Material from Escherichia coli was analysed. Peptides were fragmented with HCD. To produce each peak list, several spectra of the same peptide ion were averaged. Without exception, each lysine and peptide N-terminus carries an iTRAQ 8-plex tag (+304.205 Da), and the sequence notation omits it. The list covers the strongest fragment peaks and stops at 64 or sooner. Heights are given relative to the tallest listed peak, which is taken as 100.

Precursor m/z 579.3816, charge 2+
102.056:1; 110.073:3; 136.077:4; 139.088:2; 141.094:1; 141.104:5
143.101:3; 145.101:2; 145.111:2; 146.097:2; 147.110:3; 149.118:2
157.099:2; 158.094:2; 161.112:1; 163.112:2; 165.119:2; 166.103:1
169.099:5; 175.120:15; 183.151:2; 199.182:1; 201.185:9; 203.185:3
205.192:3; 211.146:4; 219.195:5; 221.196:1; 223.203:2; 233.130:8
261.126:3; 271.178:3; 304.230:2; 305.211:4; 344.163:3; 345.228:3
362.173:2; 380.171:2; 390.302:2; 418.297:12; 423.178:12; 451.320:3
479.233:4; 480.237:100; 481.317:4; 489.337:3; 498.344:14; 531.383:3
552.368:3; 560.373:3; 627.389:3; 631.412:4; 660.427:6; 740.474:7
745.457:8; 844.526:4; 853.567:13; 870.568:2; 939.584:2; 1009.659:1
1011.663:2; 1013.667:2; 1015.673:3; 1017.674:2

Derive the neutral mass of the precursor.
It is 1156.749 Da, since (m/z − 1.00728) × 2 gives that value.

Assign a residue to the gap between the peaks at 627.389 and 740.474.
Measured gap 113.085 versus residue mass 113.084: a match to leucine or isoleucine (L/I).

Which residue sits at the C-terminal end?
That is arginine (R).

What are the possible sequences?
LIEPLIR [99%]

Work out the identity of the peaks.
175.120 is y_1, 498.344 is y_4, 418.297 is b_1, 740.474 is y_6, 660.427 is b_3, 481.317 is y_4-NH3, 305.211 is cleaved tag, 531.383 is b_2, 271.178 is y_2-NH3, 627.389 is y_5, 158.094 is y_1-NH3, 390.302 is a_1, 870.568 is b_5, 102.056 is E immonium